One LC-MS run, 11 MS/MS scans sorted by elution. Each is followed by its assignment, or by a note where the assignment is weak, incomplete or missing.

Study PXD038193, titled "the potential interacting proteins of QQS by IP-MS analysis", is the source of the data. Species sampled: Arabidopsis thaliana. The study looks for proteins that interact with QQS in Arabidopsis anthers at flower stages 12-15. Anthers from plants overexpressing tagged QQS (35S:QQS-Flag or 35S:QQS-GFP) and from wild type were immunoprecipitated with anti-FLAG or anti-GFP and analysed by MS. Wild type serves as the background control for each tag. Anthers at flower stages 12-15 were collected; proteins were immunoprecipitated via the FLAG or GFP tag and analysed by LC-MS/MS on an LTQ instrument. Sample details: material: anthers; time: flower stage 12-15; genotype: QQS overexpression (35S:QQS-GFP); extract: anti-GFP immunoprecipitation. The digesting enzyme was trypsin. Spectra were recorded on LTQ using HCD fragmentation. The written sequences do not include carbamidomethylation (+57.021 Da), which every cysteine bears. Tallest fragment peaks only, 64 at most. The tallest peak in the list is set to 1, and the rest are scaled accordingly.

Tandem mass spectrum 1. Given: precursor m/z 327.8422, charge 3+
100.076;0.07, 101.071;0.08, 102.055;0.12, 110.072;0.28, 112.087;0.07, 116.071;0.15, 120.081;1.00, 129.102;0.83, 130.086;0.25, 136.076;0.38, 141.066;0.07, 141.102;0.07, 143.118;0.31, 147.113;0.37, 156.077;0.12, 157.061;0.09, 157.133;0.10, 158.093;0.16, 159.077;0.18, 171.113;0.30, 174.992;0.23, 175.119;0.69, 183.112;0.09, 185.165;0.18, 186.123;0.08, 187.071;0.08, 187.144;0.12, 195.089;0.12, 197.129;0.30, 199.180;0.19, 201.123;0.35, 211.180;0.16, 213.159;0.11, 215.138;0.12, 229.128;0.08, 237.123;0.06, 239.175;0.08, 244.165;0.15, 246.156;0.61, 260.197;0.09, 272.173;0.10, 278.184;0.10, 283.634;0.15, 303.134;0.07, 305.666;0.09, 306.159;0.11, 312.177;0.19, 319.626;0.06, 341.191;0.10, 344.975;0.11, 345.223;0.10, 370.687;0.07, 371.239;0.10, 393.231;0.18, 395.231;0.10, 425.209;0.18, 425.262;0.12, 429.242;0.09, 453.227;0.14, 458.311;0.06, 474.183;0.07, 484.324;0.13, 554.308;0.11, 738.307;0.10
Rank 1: QLDAEIHR (0.90)
Modified residues: none
Precursor error: +0.8 ppm
Intensity explained: 16%
Peaks accounted for: 175.119: y(1); 110.072: imm H; 312.177: y(2); 158.093: y(1)-NH3; 102.055: imm E; 425.262: y(3); 554.308: y(4); 101.071: a(1); 370.687: y(6)^2; 112.087: imm R-NH3

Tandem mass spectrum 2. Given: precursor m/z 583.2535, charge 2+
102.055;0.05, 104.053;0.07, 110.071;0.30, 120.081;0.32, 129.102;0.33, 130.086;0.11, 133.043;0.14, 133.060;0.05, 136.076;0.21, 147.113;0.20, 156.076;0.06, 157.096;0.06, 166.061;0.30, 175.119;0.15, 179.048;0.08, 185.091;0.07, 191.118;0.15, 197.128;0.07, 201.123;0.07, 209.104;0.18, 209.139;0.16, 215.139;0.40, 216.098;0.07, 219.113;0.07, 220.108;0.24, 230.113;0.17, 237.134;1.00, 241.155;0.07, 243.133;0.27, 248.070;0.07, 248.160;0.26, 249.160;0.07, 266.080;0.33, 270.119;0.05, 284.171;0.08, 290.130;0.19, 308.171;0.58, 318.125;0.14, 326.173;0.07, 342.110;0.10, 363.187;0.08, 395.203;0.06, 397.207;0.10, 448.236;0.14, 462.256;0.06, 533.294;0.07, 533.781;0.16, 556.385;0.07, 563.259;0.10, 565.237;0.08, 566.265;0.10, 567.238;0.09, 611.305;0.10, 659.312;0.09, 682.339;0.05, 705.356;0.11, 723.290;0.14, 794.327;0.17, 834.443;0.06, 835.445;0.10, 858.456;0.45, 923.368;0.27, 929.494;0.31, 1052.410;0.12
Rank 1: IEEACDLCR (0.99)
Modified residues: only the fixed ones
Precursor error: +1.8 ppm
Intensity explained: 20%
Peaks accounted for: 215.139: a(2); 923.368: y(7); 243.133: b(2); 794.327: y(6); 175.119: y(1); 133.043: imm C(cam); 723.290: y(5); 318.125: y(2)-NH3; 448.236: y(3); 1052.410: y(8); 563.259: y(4); 102.055: imm E

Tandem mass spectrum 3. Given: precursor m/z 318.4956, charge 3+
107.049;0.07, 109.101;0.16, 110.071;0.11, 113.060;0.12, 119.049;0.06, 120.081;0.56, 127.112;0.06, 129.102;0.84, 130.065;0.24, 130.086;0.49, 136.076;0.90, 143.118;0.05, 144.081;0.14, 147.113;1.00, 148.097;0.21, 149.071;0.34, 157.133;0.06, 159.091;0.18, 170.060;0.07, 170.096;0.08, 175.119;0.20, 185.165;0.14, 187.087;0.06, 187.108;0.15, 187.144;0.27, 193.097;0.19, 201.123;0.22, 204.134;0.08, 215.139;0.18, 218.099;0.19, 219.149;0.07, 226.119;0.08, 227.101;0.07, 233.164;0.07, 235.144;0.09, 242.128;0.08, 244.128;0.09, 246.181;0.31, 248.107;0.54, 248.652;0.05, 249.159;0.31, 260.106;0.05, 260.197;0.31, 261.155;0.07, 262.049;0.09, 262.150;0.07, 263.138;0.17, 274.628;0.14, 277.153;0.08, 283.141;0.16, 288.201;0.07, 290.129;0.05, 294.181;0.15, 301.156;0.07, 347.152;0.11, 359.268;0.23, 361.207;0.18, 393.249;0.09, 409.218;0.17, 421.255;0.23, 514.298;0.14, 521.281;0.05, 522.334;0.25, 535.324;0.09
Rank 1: KDWYDVK (0.95)
Modified residues: none
Precursor error: -0.5 ppm
Intensity explained: 34%
Peaks accounted for: 147.113: y(1); 136.076: imm Y; 129.102: y(1)-H2O; 130.086: y(1)-NH3; 246.181: y(2); 159.091: imm W; 361.207: y(3); 244.128: b(2); 226.119: b(2)-H2O; 227.101: b(2)-NH3

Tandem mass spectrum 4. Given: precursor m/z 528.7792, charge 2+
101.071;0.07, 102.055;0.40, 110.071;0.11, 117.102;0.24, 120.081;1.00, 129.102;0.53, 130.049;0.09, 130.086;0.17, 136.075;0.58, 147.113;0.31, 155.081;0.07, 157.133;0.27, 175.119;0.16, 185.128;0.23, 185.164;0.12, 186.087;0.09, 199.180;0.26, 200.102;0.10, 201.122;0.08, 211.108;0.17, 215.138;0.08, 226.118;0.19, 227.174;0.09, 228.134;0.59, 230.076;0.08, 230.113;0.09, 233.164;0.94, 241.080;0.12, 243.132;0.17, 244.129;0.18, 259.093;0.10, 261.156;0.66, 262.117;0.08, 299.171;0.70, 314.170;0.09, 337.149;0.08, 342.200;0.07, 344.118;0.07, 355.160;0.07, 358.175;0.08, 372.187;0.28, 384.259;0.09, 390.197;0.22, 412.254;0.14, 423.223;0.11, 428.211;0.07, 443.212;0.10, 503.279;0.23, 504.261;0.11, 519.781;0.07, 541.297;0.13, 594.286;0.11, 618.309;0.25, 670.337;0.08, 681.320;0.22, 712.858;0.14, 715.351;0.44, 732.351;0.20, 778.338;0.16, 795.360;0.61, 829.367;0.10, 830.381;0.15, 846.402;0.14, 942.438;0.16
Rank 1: ILDPNPMTR (0.90)
Modified residues: none
Precursor error: +0.5 ppm
Intensity explained: 12%
Peaks accounted for: 715.351: y(6); 199.180: a(2); 618.309: y(5); 175.119: y(1); 830.381: y(7); 504.261: y(4); 227.174: b(2); 358.175: y(6)^2; 342.200: b(3); 519.781: prec-H2O^2

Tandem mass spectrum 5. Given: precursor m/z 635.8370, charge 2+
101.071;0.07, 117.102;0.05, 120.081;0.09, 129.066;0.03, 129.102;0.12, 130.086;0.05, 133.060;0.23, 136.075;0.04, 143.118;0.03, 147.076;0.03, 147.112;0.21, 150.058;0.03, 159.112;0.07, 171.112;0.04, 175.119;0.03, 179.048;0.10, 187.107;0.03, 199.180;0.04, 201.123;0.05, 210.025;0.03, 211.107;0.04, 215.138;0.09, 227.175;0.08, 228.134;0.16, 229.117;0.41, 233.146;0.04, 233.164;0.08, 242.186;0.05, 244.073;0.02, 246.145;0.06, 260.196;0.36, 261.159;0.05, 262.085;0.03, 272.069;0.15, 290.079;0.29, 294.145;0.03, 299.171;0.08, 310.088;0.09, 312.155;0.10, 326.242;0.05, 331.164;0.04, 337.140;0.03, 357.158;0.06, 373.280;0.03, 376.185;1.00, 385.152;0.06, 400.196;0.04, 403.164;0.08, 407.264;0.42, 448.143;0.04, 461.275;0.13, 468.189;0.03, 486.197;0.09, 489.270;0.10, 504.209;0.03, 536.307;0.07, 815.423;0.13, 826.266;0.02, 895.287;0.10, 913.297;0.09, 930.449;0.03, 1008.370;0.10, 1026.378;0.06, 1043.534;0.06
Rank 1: VQLDPTVDEVR (0.90)
Modified residues: none
Precursor error: +2.3 ppm
Intensity explained: 8%
Peaks accounted for: 228.134: b(2); 815.423: y(7); 101.071: imm Q; 1043.534: y(9); 211.107: b(2)-NH3; 930.449: y(8); 175.119: y(1)

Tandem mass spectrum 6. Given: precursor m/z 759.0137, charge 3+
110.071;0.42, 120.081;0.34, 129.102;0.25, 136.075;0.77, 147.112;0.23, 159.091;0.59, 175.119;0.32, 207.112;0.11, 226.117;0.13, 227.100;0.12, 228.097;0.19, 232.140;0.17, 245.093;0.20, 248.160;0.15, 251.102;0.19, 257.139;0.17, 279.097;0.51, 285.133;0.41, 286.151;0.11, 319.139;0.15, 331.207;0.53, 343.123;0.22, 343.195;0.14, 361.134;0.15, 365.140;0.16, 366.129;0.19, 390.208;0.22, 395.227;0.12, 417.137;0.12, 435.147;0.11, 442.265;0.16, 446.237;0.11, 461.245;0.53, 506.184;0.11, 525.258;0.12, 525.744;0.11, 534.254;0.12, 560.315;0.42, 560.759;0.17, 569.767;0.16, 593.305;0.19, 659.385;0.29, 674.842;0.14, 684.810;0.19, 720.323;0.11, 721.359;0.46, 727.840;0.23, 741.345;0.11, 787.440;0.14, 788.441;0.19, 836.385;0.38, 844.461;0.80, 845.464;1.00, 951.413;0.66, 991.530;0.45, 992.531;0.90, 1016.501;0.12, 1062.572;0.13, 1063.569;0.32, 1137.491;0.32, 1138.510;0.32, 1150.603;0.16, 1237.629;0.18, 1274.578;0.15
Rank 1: HFKPQGGNGGSAWDDGAFDGVR (0.90)
Modified residues: none
Precursor error: -0.4 ppm
Intensity explained: 32%
Peaks accounted for: 951.413: y(9); 159.091: imm W; 331.207: y(3); 721.359: y(7); 110.071: imm H; 285.133: b(2); 836.385: y(8); 120.081: imm F; 1137.491: y(10); 175.119: y(1); 593.305: y(5); 257.139: a(2); 569.767: b(12)^2; 534.254: b(11)^2; 417.137: int. WDD; 446.237: y(4); 525.744: b(11)-NH3^2; 720.323: b(14)^2
Further peaks fit a co-eluting peptide: YDSSAFGQVVATNR (2+, m/z 757.87): 279.097: b(2); 366.129: b(3); 390.208: y(3); 461.245: y(4); 560.315: y(5); 659.385: y(6); 787.440: y(7); 844.461: y(8); 991.530: y(9); 1062.572: y(10)

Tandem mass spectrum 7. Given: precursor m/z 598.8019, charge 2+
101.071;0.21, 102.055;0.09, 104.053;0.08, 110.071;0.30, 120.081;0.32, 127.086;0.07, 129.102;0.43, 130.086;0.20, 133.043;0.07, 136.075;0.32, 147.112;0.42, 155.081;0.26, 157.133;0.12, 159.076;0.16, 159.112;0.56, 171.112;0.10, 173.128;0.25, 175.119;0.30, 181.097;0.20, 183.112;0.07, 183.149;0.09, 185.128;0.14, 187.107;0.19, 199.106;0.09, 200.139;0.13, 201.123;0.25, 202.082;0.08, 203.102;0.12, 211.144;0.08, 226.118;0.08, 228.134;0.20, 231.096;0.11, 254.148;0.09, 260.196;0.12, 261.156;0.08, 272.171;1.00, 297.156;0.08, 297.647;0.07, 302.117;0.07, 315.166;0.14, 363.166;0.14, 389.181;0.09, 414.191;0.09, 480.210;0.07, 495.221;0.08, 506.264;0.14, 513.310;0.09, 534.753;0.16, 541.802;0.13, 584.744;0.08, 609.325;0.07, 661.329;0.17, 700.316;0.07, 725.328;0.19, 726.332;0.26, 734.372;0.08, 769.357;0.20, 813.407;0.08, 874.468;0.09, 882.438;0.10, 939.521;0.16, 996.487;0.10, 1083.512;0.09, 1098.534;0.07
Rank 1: LSNLCDTFVK (0.99)
Modified residues: only the fixed ones
Precursor error: -1.2 ppm
Intensity explained: 26%
Peaks accounted for: 129.102: y(1)-H2O; 147.112: y(1); 120.081: imm F; 173.128: a(2); 201.123: b(2); 769.357: y(6); 130.086: y(1)-NH3; 315.166: b(3); 882.438: y(7); 996.487: y(8); 1083.512: y(9); 297.156: b(3)-H2O; 183.112: b(2)-H2O; 133.043: imm C(cam); 609.325: y(5)

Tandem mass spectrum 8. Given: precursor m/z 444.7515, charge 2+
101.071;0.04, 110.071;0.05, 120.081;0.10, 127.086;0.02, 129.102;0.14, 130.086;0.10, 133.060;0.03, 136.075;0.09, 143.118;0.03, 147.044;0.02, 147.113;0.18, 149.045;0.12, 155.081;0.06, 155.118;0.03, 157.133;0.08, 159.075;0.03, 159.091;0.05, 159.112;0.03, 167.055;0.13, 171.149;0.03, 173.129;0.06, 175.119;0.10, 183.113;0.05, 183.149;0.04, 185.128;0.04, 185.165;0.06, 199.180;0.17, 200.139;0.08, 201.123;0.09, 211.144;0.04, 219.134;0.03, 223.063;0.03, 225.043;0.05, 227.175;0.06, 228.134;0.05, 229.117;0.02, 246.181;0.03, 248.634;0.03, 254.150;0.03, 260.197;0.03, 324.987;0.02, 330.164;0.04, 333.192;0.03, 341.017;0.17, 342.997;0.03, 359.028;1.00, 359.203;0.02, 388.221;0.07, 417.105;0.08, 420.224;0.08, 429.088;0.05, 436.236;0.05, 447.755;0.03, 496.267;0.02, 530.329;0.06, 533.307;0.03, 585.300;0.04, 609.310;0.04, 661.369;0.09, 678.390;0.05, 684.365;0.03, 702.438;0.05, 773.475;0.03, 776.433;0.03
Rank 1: GAVMEILR (0.90)
Modified residues: none
Precursor error: -1.6 ppm
Intensity explained: 10%
Peaks accounted for: 175.119: y(1); 661.369: y(5); 200.139: a(3); 530.329: y(4); 436.236: prec-NH3^2; 228.134: b(3); 101.071: a(2)

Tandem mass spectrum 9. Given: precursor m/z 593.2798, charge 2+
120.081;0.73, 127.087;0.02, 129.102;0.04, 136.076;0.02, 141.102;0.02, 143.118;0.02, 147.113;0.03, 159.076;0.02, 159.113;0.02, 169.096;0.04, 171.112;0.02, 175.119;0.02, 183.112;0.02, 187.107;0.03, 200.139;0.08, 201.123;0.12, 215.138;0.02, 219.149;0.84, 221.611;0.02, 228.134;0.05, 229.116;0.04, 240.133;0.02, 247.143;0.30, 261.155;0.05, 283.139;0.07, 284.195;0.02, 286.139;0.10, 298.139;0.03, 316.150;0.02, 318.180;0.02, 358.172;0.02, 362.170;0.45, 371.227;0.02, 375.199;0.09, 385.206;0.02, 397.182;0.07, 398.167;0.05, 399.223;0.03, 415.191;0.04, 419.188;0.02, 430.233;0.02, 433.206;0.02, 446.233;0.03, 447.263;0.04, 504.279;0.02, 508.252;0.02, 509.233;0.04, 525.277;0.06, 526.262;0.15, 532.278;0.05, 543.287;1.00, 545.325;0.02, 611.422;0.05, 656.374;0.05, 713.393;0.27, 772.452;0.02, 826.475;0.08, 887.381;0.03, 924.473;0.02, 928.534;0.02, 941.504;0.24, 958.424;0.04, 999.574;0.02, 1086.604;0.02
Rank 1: NLASFADEYR (0.40); alternatively another sequence or form (0.60)
Peaks accounted for: 120.081: imm F; 200.139: a(2); 228.134: b(2); 958.424: y(8); 887.381: y(7); 175.119: y(1); 136.076: imm Y

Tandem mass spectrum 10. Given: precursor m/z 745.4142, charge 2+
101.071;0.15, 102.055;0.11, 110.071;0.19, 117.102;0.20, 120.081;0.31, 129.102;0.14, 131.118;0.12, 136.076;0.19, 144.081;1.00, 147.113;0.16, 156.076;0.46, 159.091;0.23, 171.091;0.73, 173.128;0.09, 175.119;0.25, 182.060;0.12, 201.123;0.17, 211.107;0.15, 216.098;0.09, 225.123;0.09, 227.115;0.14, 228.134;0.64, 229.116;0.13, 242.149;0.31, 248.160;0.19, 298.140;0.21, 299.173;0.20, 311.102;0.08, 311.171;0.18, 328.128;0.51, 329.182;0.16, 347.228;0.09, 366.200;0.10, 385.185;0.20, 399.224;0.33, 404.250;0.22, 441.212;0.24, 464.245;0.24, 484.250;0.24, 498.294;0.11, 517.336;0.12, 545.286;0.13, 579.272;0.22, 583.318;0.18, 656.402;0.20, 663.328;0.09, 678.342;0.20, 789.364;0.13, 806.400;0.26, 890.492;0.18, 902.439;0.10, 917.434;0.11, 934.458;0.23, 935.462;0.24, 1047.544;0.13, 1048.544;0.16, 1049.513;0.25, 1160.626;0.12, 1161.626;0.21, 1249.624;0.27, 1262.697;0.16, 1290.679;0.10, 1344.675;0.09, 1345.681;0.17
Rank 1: VQASTLSFPEVIAK (0.90)
Modified residues: none
Precursor error: -3.3 ppm
Intensity explained: 20%
Peaks accounted for: 228.134: b(2); 120.081: imm F; 656.402: y(6); 299.173: b(3); 583.318: b(6)-NH3; 890.492: y(8); 201.123: y(2)-NH3; 147.113: y(1); 1262.697: y(12); 101.071: imm Q; 211.107: b(2)-NH3; 129.102: y(1)-H2O; 102.055: imm E

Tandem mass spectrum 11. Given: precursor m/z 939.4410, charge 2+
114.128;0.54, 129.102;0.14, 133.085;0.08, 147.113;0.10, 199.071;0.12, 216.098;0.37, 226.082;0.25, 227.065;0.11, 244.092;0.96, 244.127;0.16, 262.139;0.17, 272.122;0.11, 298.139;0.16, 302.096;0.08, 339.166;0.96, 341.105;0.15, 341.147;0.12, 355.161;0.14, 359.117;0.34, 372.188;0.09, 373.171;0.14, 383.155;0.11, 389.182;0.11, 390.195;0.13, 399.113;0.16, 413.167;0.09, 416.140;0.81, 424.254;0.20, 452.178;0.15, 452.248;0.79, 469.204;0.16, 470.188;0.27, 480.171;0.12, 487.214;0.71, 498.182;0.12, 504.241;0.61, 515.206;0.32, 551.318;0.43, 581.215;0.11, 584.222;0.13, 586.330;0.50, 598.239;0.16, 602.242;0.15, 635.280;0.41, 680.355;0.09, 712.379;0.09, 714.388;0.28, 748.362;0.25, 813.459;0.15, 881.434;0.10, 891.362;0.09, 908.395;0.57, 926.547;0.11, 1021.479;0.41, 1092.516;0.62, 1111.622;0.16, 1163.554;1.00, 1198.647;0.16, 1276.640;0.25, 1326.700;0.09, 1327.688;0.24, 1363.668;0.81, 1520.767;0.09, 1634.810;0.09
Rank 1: NEDGVSIAALCLMNQDK (0.99)
Modified residues: only the fixed ones
Precursor error: +0.8 ppm
Intensity explained: 60%
Peaks accounted for: 1163.554: y(10); 244.092: b(2); 1363.668: y(12); 416.140: b(4); 487.214: y(4)-NH3; 1092.516: y(9); 504.241: y(4); 908.395: y(7); 1021.479: y(8); 635.280: y(5); 216.098: a(2); 359.117: b(3); 515.206: b(5); 748.362: y(6); 1276.640: y(11); 226.082: b(2)-H2O; 262.139: y(2); 244.127: y(2)-H2O; 399.113: b(4)-NH3; 341.105: b(3)-H2O; 602.242: b(6); 373.171: y(3)-NH3; 129.102: y(1)-H2O; 390.195: y(3); 498.182: b(5)-NH3; 272.122: int. DGV; 227.065: b(2)-NH3; 147.113: y(1); 372.188: y(3)-H2O; 891.362: y(7)-NH3; 302.096: int. EDG